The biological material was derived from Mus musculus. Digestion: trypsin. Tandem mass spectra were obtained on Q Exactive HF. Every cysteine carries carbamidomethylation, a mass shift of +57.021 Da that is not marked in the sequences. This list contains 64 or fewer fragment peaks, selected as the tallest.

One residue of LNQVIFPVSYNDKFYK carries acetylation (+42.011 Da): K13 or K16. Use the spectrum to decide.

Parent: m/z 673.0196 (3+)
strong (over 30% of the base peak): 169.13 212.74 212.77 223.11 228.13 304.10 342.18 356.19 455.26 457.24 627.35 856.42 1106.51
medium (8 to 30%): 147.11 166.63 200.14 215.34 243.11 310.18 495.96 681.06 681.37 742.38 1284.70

The modification lies on K13, hence LNQVIFPVSYNDK(+42.01)FYK. The observation of y1 at 147.11, y2 at 310.18 and y3 at 457.24 is consistent with K13 and inconsistent with K16.

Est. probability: 99%
Interpreted peaks:
  1106.51 y8
  856.42 y6
  627.35 y4
  356.19 b3
  228.13 b2
  455.26 b4
  342.18 int. NQV
  457.24 y3
  147.11 y1
  310.18 y2
  243.11 int. NQ
  742.38 y5
  200.14 a2